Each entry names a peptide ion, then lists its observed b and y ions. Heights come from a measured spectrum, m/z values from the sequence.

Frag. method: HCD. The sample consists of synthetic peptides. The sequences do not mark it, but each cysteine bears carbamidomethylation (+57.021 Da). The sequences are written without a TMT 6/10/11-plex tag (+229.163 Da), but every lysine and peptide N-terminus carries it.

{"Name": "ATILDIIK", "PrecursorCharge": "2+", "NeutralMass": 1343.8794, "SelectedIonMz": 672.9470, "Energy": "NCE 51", "mz": [301.21, 359.24, 376.28, 402.26, 489.36, 515.34, 602.44, 628.42, 717.47, 743.45, 830.55, 856.53], "i": [85, 2, 45, 100, 17, 33, 10, 15, 5, 71, 2, 2], "ion": ["b1", "y4²⁺", "y1", "b2", "y2", "b3", "y3", "b4", "y4", "b5", "y5", "b6"]}

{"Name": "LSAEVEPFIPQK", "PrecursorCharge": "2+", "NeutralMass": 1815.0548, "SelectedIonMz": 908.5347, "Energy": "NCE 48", "mz": [343.25, 376.28, 430.29, 501.32, 504.33, 601.39, 630.37, 714.47, 729.43, 858.48, 955.53, 1102.60], "i": [44, 44, 45, 33, 13, 52, 100, 3, 26, 25, 5, 1], "ion": ["b1", "y1", "b2", "b3", "y2", "y3", "b4", "y4", "b5", "b6", "b7", "b8"]}

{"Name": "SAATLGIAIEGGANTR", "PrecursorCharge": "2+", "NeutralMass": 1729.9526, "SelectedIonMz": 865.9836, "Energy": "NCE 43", "mz": [175.12, 276.17, 317.20, 388.24, 390.21, 459.28, 461.25, 560.32, 575.29, 673.41, 704.33, 730.43, 817.42, 843.51, 888.45, 914.55, 1001.54, 1027.63, 1058.56, 1171.64, 1272.69, 1343.73, 1414.76, 1556.85], "i": [46, 15, 66, 77, 8, 79, 5, 76, 76, 32, 8, 100, 10, 28, 22, 34, 8, 5, 31, 15, 11, 10, 10, 7], "ion": ["y1", "y2", "b1", "b2", "y3", "b3", "y4", "b4", "y6", "b5", "y7", "b6", "y8", "b7", "y9", "b8", "y10", "b9", "y11", "y12", "y13", "y14", "y15", "b15"]}

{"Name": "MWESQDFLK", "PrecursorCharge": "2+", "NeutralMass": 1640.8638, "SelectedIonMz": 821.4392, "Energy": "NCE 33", "mz": [361.21, 376.28, 489.36, 547.29, 548.30, 636.43, 676.33, 751.46, 763.36, 879.51, 891.42, 966.55, 1006.45, 1095.59, 1153.52, 1266.60, 1281.67], "i": [100, 90, 27, 33, 4, 88, 48, 19, 13, 10, 11, 31, 57, 17, 14, 13, 25], "ion": ["b1", "y1", "y2", "b2", "y7²⁺", "y3", "b3", "y4", "b4", "y5", "b5", "y6", "b6", "y7", "b7", "b8", "y8"]}

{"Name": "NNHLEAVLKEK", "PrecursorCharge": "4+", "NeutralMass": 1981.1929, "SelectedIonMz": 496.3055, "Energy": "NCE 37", "mz": [298.16, 344.21, 354.70, 376.28, 419.22, 431.79, 454.74, 458.26, 488.33, 505.32, 508.99, 537.87, 573.39, 595.32, 637.91, 694.45, 837.44, 862.58, 975.66], "i": [61, 5, 12, 9, 23, 13, 17, 58, 29, 10, 2, 29, 60, 50, 100, 25, 2, 2, 3], "ion": ["b3²⁺", "b1", "b4²⁺", "y1", "b5²⁺", "y3²⁺", "b6²⁺", "b2", "y4²⁺", "y2", "y9³⁺", "y5²⁺", "y6²⁺", "b3", "y7²⁺", "y8²⁺", "b5", "y3", "y4"]}

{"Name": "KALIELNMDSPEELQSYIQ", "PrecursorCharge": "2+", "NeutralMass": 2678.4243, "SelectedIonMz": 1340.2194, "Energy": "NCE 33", "mz": [147.08, 260.16, 423.22, 510.26, 587.43, 638.31, 658.47, 743.94, 751.40, 771.55, 787.45, 835.98, 884.63, 900.50, 965.02, 1013.68, 1021.57, 1085.60, 1106.54, 1126.76, 1129.11, 1210.64, 1240.80, 1267.18, 1371.84, 1486.87, 1573.90], "i": [30, 27, 6, 6, 24, 6, 16, 68, 3, 32, 51, 5, 35, 39, 100, 34, 53, 35, 8, 22, 17, 4, 22, 3, 14, 37, 22], "ion": ["y1", "y2", "y3", "y4", "b1", "y5", "b2", "b9²⁺", "y6", "b3", "b10²⁺", "b11²⁺", "b4", "b12²⁺", "b13²⁺", "b5", "b14²⁺", "b15²⁺", "y9", "b6", "b16²⁺", "b17²⁺", "b7", "b18²⁺", "b8", "b9", "b10"]}

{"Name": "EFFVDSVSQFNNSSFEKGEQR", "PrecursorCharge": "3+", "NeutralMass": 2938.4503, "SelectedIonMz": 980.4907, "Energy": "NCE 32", "mz": [175.12, 303.18, 359.21, 423.75, 488.27, 489.24, 506.28, 561.81, 605.32, 648.84, 653.35, 705.86, 752.42, 762.88, 836.42, 846.50, 867.45, 900.45, 943.96, 954.48, 993.50, 1037.01, 1053.55, 1094.53, 1140.58, 1209.64, 1217.60, 1268.64, 1291.13, 1296.67, 1319.15, 1383.18], "i": [40, 90, 78, 56, 8, 28, 48, 14, 10, 16, 50, 22, 34, 12, 14, 10, 100, 10, 18, 32, 6, 38, 22, 14, 12, 12, 6, 6, 6, 10, 4, 6], "ion": ["y1", "y2", "b1", "y5²⁺", "y6²⁺", "y4", "b2", "y7²⁺", "y8²⁺", "y9²⁺", "b3", "y10²⁺", "b4", "y11²⁺", "y12²⁺", "y5", "b5", "y13²⁺", "y14²⁺", "b6", "y15²⁺", "y16²⁺", "b7", "y17²⁺", "b8", "y8", "y19²⁺", "b9", "y20²⁺", "y9", "b19²⁺", "b20²⁺"]}

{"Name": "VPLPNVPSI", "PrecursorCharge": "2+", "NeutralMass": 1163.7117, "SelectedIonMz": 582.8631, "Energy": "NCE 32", "mz": [219.13, 316.19, 329.24, 415.26, 426.29, 539.38, 750.47, 849.54], "i": [14, 100, 22, 3, 1, 44, 57, 65], "ion": ["y2", "y3", "b1", "y4", "b2", "b3", "b5", "b6"]}

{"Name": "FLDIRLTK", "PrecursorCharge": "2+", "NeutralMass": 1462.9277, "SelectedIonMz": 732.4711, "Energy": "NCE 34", "mz": [373.76, 376.28, 377.24, 430.30, 437.77, 477.32, 487.81, 490.32, 590.41, 605.35, 718.43, 746.51, 859.59, 874.53, 974.62, 987.62, 1087.70, 1088.67], "i": [4, 19, 22, 100, 2, 13, 4, 13, 17, 74, 6, 4, 59, 8, 4, 2, 6, 4], "ion": ["y4²⁺", "y1", "b1", "y5²⁺", "b5²⁺", "y2", "y6²⁺", "b2", "y3", "b3", "b4", "y4", "y5", "b5", "y6", "b6", "y7", "b7"]}

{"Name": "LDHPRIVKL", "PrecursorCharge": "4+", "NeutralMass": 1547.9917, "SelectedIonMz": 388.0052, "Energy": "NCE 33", "mz": [132.10, 283.50, 298.17, 321.20, 343.25, 354.22, 364.58, 424.75, 429.31, 458.28, 473.31, 477.84, 481.29, 489.36, 530.83, 546.37, 588.43, 595.34, 603.88, 701.51], "i": [5, 7, 7, 3, 6, 2, 2, 13, 3, 80, 13, 100, 4, 18, 1, 3, 4, 4, 1, 4], "ion": ["y1", "b5³⁺", "b3²⁺", "b6³⁺", "b1", "b7³⁺", "y7³⁺", "b5²⁺", "y5²⁺", "b2", "b8³⁺", "y6²⁺", "b6²⁺", "y2", "b7²⁺", "y7²⁺", "y3", "b3", "y8²⁺", "y4"]}

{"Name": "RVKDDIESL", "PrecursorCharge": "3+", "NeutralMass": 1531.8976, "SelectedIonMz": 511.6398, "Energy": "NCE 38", "mz": [132.10, 193.64, 219.13, 421.80, 479.32, 536.83, 593.37, 657.89, 701.41], "i": [39, 6, 48, 3, 39, 100, 16, 48, 13], "ion": ["y1", "b1²⁺", "y2", "b3²⁺", "b4²⁺", "b5²⁺", "b6²⁺", "b7²⁺", "b8²⁺"]}